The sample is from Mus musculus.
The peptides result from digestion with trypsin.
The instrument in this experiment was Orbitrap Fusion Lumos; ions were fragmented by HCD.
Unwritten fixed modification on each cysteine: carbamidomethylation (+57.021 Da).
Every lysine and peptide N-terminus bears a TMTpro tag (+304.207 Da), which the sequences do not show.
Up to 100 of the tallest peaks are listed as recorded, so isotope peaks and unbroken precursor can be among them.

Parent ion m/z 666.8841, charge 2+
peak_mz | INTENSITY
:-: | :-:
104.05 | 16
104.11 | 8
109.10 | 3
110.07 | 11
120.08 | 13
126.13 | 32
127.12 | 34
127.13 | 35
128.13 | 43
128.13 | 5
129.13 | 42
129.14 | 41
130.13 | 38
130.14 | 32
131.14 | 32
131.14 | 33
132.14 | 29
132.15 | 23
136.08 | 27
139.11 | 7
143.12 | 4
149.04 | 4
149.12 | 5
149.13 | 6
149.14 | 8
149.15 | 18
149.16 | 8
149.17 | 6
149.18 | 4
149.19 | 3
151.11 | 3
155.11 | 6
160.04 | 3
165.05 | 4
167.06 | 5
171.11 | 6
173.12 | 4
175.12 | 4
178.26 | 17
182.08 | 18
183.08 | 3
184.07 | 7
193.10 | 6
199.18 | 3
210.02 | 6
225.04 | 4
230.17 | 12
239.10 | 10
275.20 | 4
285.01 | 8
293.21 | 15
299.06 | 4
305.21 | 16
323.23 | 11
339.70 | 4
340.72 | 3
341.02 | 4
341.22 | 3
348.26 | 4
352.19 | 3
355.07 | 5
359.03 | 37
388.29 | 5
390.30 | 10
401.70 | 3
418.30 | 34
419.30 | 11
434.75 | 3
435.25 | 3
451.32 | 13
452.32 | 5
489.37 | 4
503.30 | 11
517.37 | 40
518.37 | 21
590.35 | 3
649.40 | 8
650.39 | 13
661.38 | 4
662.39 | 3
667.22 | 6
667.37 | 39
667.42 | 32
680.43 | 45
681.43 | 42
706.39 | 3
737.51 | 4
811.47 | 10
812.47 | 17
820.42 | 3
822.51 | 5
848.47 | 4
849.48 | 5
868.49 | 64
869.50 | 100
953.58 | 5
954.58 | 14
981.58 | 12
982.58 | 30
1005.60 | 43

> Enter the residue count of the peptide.
9 amino acid residues.

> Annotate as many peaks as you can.
868.49	b5
680.43	b3
128.13	reporter
129.13	reporter
129.14	reporter
517.37	b2
130.13	reporter
127.13	reporter
127.12	reporter
418.30	b1
131.14	reporter
130.14	reporter
126.13	reporter
131.14	reporter
132.14	reporter
136.08	immonium Y
132.15	reporter
518.37	b2 M+1
182.08	y1
104.05	immonium M
305.21	whole tag
981.58	b6
419.30	b1 M+1
811.47	b4
239.10	y2
390.30	a1
128.13	reporter
953.58	a6
489.37	a2
341.22	internal GLLG
183.08	y1 M+1
352.19	y3

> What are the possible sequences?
{"LVYMGLLGY": "99%"}

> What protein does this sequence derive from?
NADH dehydrogenase [ubiquinone] 1 subunit C2 (Ndufc2, Q9CQ54), residues 31 to 39.

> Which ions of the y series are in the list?
y1, y2 and y3.

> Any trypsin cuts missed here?
Zero missed sites.